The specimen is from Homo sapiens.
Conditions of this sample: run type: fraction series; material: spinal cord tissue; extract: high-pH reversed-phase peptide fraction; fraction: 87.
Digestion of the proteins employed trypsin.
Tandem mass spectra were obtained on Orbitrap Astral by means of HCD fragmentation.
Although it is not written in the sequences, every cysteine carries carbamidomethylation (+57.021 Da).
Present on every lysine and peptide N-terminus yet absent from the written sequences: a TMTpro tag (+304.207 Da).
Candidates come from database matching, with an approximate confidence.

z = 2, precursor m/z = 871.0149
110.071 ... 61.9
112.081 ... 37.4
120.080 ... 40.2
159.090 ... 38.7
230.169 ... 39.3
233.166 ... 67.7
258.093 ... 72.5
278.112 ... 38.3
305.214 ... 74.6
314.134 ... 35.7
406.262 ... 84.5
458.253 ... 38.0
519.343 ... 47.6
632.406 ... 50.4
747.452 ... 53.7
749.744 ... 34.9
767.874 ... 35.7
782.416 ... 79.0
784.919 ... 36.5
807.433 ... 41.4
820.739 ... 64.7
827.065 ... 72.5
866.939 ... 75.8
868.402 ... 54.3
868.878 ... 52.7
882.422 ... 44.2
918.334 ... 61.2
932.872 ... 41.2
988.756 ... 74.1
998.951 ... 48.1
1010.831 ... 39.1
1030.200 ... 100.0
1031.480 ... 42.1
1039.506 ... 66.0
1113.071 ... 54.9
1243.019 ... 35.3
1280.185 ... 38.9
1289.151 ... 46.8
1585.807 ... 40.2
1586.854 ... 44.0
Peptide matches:
* TLIDLVTDDK (confidence 90%)
Elemental formula: C65[13C]14H135N13[15N]4O25
Explained intensity: 16%
Bond coverage: 4 of 9
Protein: Zinc finger E-box-binding homeobox 2 (ZEB2, O60315)
Position in protein: 561-570
Protein's organism: Homo sapiens
Residues whose order the peaks leave open: I3-D4, L5-V6, T7-K10
Fragment ions: b1 = 406.262, y4 = 782.416, whole tag = 305.214, b4 = 747.452, b2 = 519.343